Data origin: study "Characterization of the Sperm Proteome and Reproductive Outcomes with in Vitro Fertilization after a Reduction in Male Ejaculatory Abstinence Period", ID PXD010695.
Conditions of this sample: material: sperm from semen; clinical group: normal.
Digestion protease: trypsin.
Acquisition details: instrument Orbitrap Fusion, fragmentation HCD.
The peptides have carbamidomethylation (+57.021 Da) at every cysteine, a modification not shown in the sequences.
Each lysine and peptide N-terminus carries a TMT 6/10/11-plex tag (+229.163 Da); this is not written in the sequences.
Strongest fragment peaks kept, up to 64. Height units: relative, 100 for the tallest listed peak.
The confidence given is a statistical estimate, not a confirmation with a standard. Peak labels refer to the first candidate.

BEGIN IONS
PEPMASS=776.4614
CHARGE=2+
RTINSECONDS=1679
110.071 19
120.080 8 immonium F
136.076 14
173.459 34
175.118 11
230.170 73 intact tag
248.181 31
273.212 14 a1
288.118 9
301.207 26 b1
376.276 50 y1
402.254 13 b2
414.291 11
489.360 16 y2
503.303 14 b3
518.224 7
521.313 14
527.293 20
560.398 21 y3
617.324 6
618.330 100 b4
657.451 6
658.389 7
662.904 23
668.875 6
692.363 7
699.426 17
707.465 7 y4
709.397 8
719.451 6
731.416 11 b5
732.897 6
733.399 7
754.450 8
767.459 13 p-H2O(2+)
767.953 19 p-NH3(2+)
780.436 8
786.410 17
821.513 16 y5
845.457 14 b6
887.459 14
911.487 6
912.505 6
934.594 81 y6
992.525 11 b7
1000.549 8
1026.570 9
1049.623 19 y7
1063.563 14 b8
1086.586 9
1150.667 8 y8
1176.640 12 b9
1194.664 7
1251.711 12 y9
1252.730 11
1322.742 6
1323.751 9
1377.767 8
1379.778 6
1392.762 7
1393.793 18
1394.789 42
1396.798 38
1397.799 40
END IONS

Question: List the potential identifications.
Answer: {"ATTDLNFALK": 0.99}

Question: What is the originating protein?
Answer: Equatorin (EQTN, Q9NQ60), residues 86 to 95.

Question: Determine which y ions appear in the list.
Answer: y1, y2, y3, y4, y5, y6, y7, y8 and y9.